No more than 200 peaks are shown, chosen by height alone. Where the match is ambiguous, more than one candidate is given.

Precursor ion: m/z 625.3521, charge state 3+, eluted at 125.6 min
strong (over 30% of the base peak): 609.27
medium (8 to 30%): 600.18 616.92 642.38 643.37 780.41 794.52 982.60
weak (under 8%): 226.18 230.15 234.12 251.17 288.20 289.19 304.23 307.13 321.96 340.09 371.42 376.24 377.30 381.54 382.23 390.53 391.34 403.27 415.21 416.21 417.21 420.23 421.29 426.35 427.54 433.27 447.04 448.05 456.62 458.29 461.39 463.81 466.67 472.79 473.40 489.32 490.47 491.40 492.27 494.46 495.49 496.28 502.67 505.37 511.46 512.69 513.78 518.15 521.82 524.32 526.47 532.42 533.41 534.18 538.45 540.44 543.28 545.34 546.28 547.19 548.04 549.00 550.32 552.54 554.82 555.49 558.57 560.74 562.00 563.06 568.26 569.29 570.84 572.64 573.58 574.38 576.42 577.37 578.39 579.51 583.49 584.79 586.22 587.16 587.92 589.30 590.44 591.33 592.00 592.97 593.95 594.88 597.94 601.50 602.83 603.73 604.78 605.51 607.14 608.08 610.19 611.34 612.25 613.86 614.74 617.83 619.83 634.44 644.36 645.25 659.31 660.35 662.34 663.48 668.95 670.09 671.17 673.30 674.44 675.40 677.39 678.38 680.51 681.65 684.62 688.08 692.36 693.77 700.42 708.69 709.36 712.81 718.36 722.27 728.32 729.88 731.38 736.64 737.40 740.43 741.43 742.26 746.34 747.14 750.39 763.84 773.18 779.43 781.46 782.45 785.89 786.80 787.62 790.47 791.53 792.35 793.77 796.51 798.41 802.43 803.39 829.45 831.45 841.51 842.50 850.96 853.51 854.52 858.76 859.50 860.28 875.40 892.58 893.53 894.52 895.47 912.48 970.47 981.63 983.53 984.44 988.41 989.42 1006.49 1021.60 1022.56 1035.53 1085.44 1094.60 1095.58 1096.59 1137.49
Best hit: (+229.16)-ALYYLQ(+0.98)IHPQELR
Est. probability: 0.50
Alternatives: (+229.16)-ALYYLQIHPQ(+0.98)ELR 0.25
Localization is not certain.
Precursor neutral mass: 1873.034 Da
Ions assigned (best match): 288.20 [y2], 577.37 [b3], 616.92 [b8²⁺], 642.38 [y5], 740.43 [b4], 779.43 [y6], 853.51 [b5], 982.60 [b6], 983.53 [b6 13C], 1095.58 [b7]

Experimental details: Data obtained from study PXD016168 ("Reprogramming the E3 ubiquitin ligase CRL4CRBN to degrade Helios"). The sample under study is from Homo sapiens. The digesting enzyme was trypsin. Mass spectrometer Orbitrap Fusion Lumos, fragmentation CID. Fragment tolerance: 0.5 m/z.